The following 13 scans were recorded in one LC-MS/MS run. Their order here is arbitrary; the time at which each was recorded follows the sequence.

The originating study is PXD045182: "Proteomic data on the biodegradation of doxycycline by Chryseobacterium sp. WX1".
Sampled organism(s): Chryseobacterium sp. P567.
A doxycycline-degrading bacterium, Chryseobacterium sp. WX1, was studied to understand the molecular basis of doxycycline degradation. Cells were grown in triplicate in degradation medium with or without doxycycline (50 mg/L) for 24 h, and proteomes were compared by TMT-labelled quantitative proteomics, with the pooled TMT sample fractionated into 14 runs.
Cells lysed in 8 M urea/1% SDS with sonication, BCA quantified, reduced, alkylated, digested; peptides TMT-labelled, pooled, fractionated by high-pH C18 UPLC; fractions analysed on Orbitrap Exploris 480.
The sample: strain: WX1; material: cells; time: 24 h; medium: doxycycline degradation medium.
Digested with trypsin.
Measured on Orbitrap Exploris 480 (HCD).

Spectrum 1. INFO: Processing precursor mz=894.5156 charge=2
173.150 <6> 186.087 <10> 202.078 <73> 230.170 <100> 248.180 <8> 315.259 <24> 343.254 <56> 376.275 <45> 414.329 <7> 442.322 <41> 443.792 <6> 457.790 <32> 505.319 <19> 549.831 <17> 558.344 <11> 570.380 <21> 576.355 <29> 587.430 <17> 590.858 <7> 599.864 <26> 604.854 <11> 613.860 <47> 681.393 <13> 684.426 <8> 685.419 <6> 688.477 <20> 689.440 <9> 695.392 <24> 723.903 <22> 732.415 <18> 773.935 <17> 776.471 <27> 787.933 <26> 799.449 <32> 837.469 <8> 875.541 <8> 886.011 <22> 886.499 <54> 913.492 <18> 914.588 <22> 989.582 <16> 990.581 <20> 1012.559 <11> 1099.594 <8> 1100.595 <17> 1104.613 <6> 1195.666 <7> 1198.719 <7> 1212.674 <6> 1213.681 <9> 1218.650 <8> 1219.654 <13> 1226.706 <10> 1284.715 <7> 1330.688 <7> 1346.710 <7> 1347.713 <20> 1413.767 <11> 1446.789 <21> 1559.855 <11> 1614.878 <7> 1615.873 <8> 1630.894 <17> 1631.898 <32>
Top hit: [TMT6plex]-LVQNN[Deamidated]NVSIAEK[TMT6plex] - 98%
Interpreted peaks: 230.170 is intact tag, 343.254 is b1, 376.275 is y1, 442.322 is b2, 799.449 is b5, 576.355 is y3, 776.471 is y5, 315.259 is a1, 886.011 is precursor-NH3^2, 570.380 is b3, 990.581 is y7 M+1, 505.319 is y2, 913.492 is b6, 989.582 is y7, 558.344 is y3-H2O, 1012.559 is b7, 689.440 is y4, 1099.594 is b8, 684.426 is b4, 1218.650 is y9, 875.541 is y6, 1346.710 is y10, 414.329 is a2, 1104.613 is y8, 1212.674 is b9
RT (min): 29.2

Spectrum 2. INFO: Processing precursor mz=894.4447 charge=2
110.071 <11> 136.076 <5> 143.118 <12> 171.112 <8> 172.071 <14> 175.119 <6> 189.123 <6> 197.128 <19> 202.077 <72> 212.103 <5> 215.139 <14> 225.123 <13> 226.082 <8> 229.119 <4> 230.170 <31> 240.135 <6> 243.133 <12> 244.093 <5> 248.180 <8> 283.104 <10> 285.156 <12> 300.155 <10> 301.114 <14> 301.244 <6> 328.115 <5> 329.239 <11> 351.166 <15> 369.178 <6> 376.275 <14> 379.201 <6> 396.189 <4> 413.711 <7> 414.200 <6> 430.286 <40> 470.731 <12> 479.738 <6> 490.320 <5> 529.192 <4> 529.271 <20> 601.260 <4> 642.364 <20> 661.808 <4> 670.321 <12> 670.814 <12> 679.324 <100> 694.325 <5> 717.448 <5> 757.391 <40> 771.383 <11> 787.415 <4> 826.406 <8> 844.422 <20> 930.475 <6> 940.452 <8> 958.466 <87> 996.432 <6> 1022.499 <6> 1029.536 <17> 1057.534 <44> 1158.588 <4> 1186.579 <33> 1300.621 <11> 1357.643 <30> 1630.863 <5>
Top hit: [TMT6plex]-VTPDDSNVENGIEIG - 99%
Interpreted peaks: 958.466 is b7, 1057.534 is b8, 757.391 is b5, 430.286 is b2, 1186.579 is b9, 230.170 is intact tag, 1357.643 is b11, 642.364 is b4, 844.422 is b6, 1029.536 is a8, 301.114 is int ENG, 285.156 is int NGI, 1300.621 is b10, 329.239 is b1, 300.155 is y3-H2O, 283.104 is int ENG-H2O, 826.406 is b6-H2O, 940.452 is b7-H2O, 171.112 is y2-H2O, 414.200 is int ENGI, 189.123 is y2, 930.475 is a7, 301.244 is a1, 328.115 is int PDD, 1158.588 is a9, 529.192 is int PDDSN
RT (min): 31.9

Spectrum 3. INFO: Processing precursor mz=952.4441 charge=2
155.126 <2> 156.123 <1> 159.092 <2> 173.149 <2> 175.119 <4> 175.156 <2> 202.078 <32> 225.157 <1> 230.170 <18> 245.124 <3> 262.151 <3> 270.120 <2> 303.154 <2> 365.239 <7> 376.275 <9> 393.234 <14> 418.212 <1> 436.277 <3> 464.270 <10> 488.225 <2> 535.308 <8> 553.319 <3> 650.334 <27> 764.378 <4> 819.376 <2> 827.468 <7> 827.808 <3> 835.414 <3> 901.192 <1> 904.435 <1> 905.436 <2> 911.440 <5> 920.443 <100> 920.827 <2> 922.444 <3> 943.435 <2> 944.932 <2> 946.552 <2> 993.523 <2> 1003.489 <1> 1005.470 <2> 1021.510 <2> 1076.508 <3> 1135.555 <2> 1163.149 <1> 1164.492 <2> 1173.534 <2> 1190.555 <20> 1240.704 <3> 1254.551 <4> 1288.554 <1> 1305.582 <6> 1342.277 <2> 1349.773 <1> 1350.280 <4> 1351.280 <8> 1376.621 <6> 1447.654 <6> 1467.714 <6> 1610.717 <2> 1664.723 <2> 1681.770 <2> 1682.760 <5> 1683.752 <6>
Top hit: [TMT6plex]-YAAN[Deamidated]NASVNSSWM[Oxidation]SR - 95%; or [TMT6plex]-YAAN[Deamidated]NASVNSSW[Oxidation]MSR - 5%
Interpreted peaks for the first candidate: 920.443 is precursor-CH4SO^2, 650.334 is b4, 1190.555 is y11-CH4SO, 230.170 is intact tag, 393.234 is b1, 464.270 is b2, 535.308 is b3, 365.239 is a1, 1305.582 is y12-CH4SO, 1376.621 is y13-CH4SO, 1447.654 is y14-CH4SO, 764.378 is b5, 175.119 is y1, 1254.551 is y11, 262.151 is y2, 922.444 is b7, 1076.508 is y10-CH4SO, 835.414 is b6, 245.124 is y2-NH3, 436.277 is a2, 943.435 is precursor-H2O^2, 1021.510 is b8, 819.376 is y7-CH4SO, 1005.470 is y9-CH4SO, 159.092 is Imm-W, 1135.555 is b9, 993.523 is a8, 904.435 is b7-H2O
RT (min): 22.7

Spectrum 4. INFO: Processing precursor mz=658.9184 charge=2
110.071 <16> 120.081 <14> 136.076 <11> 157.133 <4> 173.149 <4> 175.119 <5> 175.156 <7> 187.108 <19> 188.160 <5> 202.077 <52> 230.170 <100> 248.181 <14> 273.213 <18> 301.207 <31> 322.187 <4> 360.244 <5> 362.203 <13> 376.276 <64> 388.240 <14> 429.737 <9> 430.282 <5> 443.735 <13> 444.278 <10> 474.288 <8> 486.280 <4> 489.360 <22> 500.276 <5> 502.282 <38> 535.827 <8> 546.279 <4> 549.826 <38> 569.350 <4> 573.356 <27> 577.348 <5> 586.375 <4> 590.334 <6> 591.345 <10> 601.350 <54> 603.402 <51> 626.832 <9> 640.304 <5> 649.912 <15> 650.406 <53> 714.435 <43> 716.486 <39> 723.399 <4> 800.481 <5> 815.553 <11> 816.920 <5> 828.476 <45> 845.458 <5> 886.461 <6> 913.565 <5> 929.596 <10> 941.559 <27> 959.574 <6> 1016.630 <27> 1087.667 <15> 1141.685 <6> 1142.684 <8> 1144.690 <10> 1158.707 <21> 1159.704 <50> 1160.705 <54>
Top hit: [TMT6plex]-ASNVINIK[TMT6plex] - 99%
Interpreted peaks: 230.170 is intact tag, 376.276 is y1, 601.350 is b4, 650.406 is precursor-NH3^2, 603.402 is y3, 828.476 is b6, 714.435 is b5, 716.486 is y4, 502.282 is b3, 301.207 is b1, 941.559 is b7, 1016.630 is y7, 573.356 is a4, 489.360 is y2, 273.213 is a1, 649.912 is precursor-H2O^2, 388.240 is b2, 815.553 is y5, 929.596 is y6, 474.288 is a3, 360.244 is a2, 800.481 is a6, 913.565 is a7, 586.375 is y3-NH3
RT (min): 28.6

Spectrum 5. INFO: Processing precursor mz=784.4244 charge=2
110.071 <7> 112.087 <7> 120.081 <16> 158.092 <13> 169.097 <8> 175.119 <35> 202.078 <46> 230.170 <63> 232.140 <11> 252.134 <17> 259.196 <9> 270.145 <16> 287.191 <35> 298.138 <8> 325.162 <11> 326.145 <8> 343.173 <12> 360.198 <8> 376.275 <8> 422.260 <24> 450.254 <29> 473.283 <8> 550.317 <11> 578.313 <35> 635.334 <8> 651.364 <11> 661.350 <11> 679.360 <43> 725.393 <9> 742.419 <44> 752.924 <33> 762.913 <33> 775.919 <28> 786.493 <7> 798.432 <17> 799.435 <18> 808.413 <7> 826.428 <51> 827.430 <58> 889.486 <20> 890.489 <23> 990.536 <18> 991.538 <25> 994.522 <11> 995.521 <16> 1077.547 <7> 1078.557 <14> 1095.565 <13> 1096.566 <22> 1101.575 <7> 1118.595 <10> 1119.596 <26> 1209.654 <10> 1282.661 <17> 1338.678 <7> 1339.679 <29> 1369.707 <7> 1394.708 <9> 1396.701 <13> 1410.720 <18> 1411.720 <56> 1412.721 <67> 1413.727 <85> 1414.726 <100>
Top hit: [TMT6plex]-GYQTFPATIQGR - 99%
Interpreted peaks: 230.170 is intact tag, 826.428 is b5, 742.419 is y7, 679.360 is b4, 287.191 is b1, 578.313 is b3, 175.119 is y1, 450.254 is b2, 422.260 is a2, 890.489 is y8 M+1, 889.486 is y8, 990.536 is y9, 798.432 is a5, 252.134 is int PAT-H2O, 270.145 is int PAT, 120.081 is Imm-F, 158.092 is y1-NH3, 1095.565 is b8, 343.173 is y3-NH3, 994.522 is b7, 661.350 is b4-H2O, 232.140 is y2, 550.317 is a3, 651.364 is a4, 1118.595 is y10, 725.393 is y7-NH3, 259.196 is a1, 360.198 is y3, 473.283 is y4, 1077.547 is b8-H2O, 808.413 is b5-H2O, 112.087 is Imm-R-NH3, 1101.575 is y10-NH3
RT (min): 27.9

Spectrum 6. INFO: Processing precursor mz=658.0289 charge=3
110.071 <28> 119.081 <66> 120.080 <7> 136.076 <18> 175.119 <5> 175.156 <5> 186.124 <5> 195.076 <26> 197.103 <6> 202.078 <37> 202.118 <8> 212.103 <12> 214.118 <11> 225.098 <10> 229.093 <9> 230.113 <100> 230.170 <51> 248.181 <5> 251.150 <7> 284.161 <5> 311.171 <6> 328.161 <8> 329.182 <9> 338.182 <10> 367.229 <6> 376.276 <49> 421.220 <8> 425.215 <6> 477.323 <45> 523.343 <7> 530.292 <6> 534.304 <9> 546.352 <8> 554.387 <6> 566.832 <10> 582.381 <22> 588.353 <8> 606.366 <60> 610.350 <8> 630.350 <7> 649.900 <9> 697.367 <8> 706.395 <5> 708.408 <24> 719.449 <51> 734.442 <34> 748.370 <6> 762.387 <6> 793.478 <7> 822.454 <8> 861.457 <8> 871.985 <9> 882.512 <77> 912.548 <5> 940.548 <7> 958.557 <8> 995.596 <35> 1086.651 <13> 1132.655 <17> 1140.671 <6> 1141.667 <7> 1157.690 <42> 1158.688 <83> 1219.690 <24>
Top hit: TQVNNPVSHLYIETK[TMT6plex] - 99%
Interpreted peaks: 230.113 is b2, 882.512 is y5, 606.366 is y3, 230.170 is intact tag, 719.449 is y4, 376.276 is y1, 477.323 is y2, 995.596 is y6, 110.071 is Imm-H, 708.408 is y10^2, 1219.690 is y8, 136.076 is Imm-Y, 1132.655 is y7, 212.103 is b2-H2O, 214.118 is int VN, 225.098 is int SH, 566.832 is y7^2, 338.182 is int SHL, 534.304 is int PVSHL, 229.093 is int NN, 329.182 is b3, 871.985 is y13^2, 588.353 is y3-H2O, 421.220 is int PVSH, 328.161 is int VNN, 697.367 is int PVSHLY, 822.454 is y12^2, 202.118 is a2, 610.350 is y8^2, 251.150 is int HL, 425.215 is b4-H2O, 197.103 is int SH-CO, 311.171 is b3-H2O, 284.161 is int PVS, 186.124 is int VN-CO
RT (min): 29.2

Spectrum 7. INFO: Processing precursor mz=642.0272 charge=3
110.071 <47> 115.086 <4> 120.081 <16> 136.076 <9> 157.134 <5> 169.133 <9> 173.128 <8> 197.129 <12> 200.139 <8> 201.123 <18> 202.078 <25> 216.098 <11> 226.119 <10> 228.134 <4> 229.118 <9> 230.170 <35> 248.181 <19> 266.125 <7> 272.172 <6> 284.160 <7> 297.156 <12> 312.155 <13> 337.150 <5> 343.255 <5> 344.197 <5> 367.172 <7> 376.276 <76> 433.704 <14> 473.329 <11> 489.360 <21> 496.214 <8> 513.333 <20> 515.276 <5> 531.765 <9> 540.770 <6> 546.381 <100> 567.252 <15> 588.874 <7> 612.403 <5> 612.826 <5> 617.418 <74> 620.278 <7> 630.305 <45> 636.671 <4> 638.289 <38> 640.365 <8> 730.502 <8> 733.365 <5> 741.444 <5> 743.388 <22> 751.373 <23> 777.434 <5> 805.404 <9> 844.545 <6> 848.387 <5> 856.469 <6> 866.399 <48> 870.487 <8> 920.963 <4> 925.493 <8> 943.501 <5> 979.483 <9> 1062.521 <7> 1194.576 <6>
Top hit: AGHTEAAIDLTNLAGLK[TMT6plex] - 99%
Interpreted peaks: 546.381 is y3, 376.276 is y1, 617.418 is y4, 866.399 is b9, 110.071 is Imm-H, 638.289 is b7, 230.170 is intact tag, 751.373 is b8, 489.360 is y2, 201.123 is int ID-CO, 567.252 is b6, 433.704 is b9^2, 216.098 is int TN, 229.118 is int ID, 979.483 is b10, 531.765 is b11-H2O^2, 200.139 is int NL-CO, 730.502 is y5, 496.214 is b5, 266.125 is b3, 620.278 is b7-H2O, 367.172 is b4, 1062.521 is b11-H2O, 844.545 is y6, 1194.576 is b12, 540.770 is b11^2, 848.387 is b9-H2O, 733.365 is b8-H2O, 228.134 is int NL
RT (min): 35.7

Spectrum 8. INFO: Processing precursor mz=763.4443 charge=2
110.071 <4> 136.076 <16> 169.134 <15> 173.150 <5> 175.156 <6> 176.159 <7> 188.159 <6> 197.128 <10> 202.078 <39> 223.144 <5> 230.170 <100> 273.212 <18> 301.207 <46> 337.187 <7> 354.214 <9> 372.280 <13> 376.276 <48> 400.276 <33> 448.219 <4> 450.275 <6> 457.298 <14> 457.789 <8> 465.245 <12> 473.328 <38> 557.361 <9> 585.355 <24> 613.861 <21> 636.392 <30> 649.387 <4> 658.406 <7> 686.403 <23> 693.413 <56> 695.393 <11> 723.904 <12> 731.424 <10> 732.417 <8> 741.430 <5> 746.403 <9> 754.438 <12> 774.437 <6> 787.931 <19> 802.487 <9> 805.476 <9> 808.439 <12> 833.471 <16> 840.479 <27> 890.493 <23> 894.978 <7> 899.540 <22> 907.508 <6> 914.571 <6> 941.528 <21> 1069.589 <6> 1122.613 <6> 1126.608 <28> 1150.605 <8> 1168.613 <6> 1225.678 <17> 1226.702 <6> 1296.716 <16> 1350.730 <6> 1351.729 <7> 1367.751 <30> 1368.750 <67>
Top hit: [TMT6plex]-AVGQTFGPYK[TMT6plex] - 99%
Interpreted peaks: 230.170 is intact tag, 693.413 is y4, 376.276 is y1, 301.207 is b1, 400.276 is b2, 636.392 is y3, 1126.608 is y8, 840.479 is y5, 585.355 is b4, 686.403 is b5, 890.493 is b7, 941.528 is y6, 273.212 is a1, 1225.678 is y9, 833.471 is b6, 136.076 is Imm-Y, 457.298 is b3, 372.280 is a2, 754.438 is precursor-H2O^2, 805.476 is a6, 557.361 is a4, 1150.605 is b9, 658.406 is a5, 1069.589 is y7, 1122.613 is a9
RT (min): 29.1

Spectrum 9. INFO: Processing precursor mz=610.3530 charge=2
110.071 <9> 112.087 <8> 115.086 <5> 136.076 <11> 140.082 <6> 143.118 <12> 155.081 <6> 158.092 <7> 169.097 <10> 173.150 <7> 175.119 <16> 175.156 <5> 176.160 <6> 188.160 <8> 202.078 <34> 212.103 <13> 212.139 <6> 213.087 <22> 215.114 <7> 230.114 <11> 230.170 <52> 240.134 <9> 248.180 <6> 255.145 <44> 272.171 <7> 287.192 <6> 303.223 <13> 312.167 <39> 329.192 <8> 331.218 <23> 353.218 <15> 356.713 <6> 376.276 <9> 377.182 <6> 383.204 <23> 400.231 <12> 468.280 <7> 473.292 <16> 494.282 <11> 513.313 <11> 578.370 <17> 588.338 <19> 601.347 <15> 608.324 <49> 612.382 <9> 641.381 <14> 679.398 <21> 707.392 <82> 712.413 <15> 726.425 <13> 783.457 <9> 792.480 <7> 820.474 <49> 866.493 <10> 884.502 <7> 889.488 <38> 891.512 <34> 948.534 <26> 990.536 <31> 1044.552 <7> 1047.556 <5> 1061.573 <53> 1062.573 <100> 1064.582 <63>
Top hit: [TMT6plex]-TYNVIAGPR - 99%
Interpreted peaks: 707.392 is b4, 230.170 is intact tag, 820.474 is b5, 608.324 is b3, 255.145 is y2-NH3, 312.167 is y3-NH3, 889.488 is y8, 891.512 is b6, 948.534 is b7, 383.204 is y4-NH3, 331.218 is b1, 679.398 is a4, 175.119 is y1, 601.347 is precursor-H2O^2, 303.223 is a1, 726.425 is y7, 400.231 is y4, 494.282 is b2, 136.076 is Imm-Y, 513.313 is y5, 612.382 is y6, 112.087 is Imm-R-NH3, 329.192 is y3, 792.480 is a5, 158.092 is y1-NH3, 272.171 is y2, 377.182 is int YNV, 155.081 is int GP
RT (min): 23.9

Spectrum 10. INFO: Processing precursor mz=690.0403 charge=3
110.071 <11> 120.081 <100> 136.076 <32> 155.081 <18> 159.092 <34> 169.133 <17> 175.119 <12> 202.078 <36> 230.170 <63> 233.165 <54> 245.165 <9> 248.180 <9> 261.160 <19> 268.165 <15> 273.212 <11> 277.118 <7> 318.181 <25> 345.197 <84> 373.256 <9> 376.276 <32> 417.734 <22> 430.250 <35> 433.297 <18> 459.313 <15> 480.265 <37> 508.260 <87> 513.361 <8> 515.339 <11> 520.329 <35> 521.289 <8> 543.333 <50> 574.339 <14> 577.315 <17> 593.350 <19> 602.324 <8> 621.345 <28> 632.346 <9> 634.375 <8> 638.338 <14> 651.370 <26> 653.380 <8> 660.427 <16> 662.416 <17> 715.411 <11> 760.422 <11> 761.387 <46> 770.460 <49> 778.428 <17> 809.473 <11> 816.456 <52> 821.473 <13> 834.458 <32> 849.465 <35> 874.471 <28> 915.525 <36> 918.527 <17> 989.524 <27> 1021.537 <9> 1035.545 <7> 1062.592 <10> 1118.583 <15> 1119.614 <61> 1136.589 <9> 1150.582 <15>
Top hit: [TMT6plex]-N[Deamidated]SSLEIFEPGLMSGK[TMT6plex] - 99%
Interpreted peaks: 120.081 is Imm-F, 345.197 is b1, 230.170 is intact tag, 761.387 is b5, 520.329 is y3, 376.276 is y1, 874.471 is b6, 651.370 is y4, 433.297 is y2, 918.527 is y7, 268.165 is int PGL, 1150.582 is b8, 821.473 is y6, 1021.537 is b7, 632.346 is b4
RT (min): 40.9

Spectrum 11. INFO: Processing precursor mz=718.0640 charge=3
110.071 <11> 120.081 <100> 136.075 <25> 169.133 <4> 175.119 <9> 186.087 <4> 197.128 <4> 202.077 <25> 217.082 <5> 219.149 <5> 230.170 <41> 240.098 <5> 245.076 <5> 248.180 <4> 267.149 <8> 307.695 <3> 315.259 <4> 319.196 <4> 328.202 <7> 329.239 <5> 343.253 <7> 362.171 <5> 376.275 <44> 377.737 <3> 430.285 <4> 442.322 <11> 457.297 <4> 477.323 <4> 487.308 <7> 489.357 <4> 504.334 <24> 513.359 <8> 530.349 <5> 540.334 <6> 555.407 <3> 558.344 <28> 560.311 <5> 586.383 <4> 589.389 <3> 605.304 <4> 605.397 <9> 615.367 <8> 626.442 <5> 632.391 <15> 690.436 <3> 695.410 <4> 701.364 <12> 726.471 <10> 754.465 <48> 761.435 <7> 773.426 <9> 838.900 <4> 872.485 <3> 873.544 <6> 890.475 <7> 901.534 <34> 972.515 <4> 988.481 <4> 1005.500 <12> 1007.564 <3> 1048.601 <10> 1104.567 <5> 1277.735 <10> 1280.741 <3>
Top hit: [TMT6plex]-IGGTPVFFVDEQ[Deamidated]QQK[TMT6plex] - 98%
Interpreted peaks: 120.081 is Imm-F, 754.465 is b6, 376.275 is y1, 230.170 is intact tag, 901.534 is b7, 558.344 is b4, 504.334 is y2, 632.391 is y3, 1005.500 is y6, 726.471 is a6, 1048.601 is b8, 615.367 is y3-NH3, 761.435 is y4, 343.253 is b1, 890.475 is y5, 487.308 is y2-NH3, 540.334 is b4-H2O, 873.544 is a7, 245.076 is int DE, 362.171 is int FVD, 530.349 is a4, 1104.567 is y7, 217.082 is int DE-CO, 315.259 is a1, 457.297 is b3, 988.481 is y6-NH3, 169.133 is int PV-CO, 197.128 is int PV
RT (min): 39.0

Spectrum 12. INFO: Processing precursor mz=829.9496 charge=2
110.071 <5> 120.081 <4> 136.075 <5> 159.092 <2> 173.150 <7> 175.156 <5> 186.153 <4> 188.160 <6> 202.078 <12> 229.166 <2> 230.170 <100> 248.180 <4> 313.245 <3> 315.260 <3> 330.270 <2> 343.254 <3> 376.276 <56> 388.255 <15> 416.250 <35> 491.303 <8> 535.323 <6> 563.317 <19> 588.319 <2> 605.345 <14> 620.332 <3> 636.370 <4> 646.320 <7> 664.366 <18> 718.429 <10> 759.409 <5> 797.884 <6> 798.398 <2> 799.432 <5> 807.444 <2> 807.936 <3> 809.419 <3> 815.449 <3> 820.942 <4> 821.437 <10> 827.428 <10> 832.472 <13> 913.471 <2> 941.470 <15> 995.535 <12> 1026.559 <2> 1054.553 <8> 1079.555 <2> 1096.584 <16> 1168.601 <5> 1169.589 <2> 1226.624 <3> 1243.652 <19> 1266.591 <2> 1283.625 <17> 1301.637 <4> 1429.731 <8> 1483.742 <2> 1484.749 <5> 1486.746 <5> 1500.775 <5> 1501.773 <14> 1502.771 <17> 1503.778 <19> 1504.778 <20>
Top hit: [TMT6plex]-WFTYNLNDK[TMT6plex] - 99%
Interpreted peaks: 230.170 is intact tag, 376.276 is y1, 416.250 is b1, 563.317 is b2, 1243.652 is y8, 664.366 is b3, 1283.625 is b8, 1096.584 is y7, 388.255 is a1, 941.470 is b5, 605.345 is y3, 832.472 is y5, 995.535 is y6, 827.428 is b4, 821.437 is precursor-NH3^2, 718.429 is y4, 491.303 is y2, 1054.553 is b6, 535.323 is a2, 799.432 is a4, 136.075 is Imm-Y, 1168.601 is b7, 820.942 is precursor-H2O^2, 120.081 is Imm-F, 636.370 is a3, 809.419 is b4-H2O, 815.449 is y5-NH3, 1226.624 is y8-NH3, 913.471 is a5, 1266.591 is b8-NH3, 1026.559 is a6, 588.319 is y3-NH3, 159.092 is Imm-W, 1079.555 is y7-NH3
RT (min): 37.8

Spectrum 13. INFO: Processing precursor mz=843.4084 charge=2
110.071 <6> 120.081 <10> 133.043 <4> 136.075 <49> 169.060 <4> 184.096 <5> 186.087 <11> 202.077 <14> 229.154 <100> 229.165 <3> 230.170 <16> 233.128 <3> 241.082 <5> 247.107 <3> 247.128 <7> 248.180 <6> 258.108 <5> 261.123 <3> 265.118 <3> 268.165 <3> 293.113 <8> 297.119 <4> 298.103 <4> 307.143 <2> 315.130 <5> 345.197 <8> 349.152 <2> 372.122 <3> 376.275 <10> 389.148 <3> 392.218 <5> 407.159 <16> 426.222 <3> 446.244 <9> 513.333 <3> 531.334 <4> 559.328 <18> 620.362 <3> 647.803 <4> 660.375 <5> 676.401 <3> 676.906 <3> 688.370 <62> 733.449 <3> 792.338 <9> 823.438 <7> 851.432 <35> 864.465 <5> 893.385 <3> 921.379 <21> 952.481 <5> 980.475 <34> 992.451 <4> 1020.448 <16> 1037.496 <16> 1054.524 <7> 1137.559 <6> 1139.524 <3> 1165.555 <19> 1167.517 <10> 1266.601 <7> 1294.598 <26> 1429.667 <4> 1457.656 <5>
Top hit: [TMT6plex]-DTIEYEGQEYPL - 99%
Interpreted peaks: 229.154 is y2, 688.370 is b4, 136.075 is Imm-Y, 851.432 is b5, 980.475 is b6, 1294.598 is b9, 1165.555 is b8, 559.328 is b3, 1037.496 is b7, 230.170 is intact tag, 186.087 is int GQ, 446.244 is b2, 293.113 is int EY, 345.197 is b1, 1266.601 is a9, 823.438 is a5, 1137.559 is a8, 315.130 is int EGQ, 1457.656 is b10, 952.481 is a6, 660.375 is a4, 392.218 is y3, 258.108 is int QE, 531.334 is a3, 1429.667 is a10, 297.119 is int EGQ-H2O, 233.128 is int YP-CO, 261.123 is int YP, 265.118 is int EY-CO
RT (min): 35.3